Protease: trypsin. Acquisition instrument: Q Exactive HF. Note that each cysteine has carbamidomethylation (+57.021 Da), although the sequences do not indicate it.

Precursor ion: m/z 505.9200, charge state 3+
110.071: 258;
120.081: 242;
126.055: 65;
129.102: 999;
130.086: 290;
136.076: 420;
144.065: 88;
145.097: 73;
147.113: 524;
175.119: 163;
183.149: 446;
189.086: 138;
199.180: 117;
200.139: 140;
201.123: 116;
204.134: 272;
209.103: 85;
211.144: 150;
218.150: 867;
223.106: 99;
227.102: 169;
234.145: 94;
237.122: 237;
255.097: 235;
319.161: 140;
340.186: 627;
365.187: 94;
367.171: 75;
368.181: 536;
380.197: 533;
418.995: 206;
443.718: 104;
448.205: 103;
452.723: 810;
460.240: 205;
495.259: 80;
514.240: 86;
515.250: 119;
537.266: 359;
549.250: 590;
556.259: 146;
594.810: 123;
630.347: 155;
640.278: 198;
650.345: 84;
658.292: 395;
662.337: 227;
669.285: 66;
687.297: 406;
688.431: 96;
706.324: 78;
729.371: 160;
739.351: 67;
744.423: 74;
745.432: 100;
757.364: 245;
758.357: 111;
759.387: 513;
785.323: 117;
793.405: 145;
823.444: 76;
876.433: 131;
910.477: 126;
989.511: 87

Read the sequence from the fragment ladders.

At charge 3+, a precursor m/z of 505.9200 gives a neutral mass of 1514.738 Da.

The y series goes from the C-terminus, and its starting value is water plus a proton (19.018):
y1 147.113: +128.095 = K
y2 204.134: +57.021 = G
y3 319.161: +115.027 = tentatively D
y4 448.205: +129.044 = E
y5 549.250: +101.045 = T
y6 662.337: +113.087 = L/I
y7 759.387: +97.050 = P
Gap between the last y ion and the whole peptide (MH+): 756.36 = a gap of unknown composition

The b series is read from the N-terminus and starts from a proton (1.007):
b ion 367.171: +366.164 = a gap of unknown composition
b ion 514.240: +147.069 = F
b ion 658.292: +144.052 = tentatively G + S, order unknown
b ion 757.364: +99.072 = V

That gives <gap 366.164>F<gap 144.052>VPLTE<gap 115.027>GK; these steps do not settle the rest. L = Leu or Ile.

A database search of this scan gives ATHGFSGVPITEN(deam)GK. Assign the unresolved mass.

366.164 Da is ATHG, whose residues add up to 366.165.
144.052 Da is SG, whose residues add up to 144.053.
115.027 Da is N(deam), whose residues add up to 115.027.
Peptide mass: 1514.737 Da (calculated).

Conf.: high
Interpreted peaks: y1+ (147.113); y2+ (204.134); y3+ (319.161); y4+ (448.205); y5+ (549.250); y6+ (662.337); y7+ (759.387); y7++ (380.197); b4+ (367.171); b5+ (514.240); b7+ (658.292); b8+ (757.364); y1-H2O+ (129.102); y1-NH3+ (130.086); b7-H2O+ (640.278); b8-H2O+ (739.351); a2+ (145.097); a8+ (729.371); int PITEN(deam) (556.259); H immonium (110.071); F immonium (120.081)